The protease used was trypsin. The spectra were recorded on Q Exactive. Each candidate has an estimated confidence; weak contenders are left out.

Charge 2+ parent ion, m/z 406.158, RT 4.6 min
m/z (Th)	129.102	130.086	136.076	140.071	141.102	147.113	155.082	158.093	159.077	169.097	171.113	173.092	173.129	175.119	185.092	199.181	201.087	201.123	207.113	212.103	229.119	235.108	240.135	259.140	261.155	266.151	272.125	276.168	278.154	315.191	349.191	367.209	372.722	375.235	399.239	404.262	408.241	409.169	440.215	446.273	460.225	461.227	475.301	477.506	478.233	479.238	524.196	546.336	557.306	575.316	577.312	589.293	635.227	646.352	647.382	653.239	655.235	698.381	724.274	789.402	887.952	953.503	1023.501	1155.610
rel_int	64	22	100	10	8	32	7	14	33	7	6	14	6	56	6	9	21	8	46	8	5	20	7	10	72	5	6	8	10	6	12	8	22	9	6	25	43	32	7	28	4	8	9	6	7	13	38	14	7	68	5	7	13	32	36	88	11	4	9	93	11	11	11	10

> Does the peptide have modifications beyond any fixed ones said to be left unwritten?
No, none.

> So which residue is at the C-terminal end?
Residue: arginine (R).

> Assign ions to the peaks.
y1-NH3 = 158.09 | b2 = 159.08 | y1 = 175.12 | y3 = 409.17 | y4 = 524.20 | y5-H2O = 635.23 | y5 = 653.24 | y6 = 724.27

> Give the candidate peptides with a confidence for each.
SAEDCMR
Chance of being right: 99%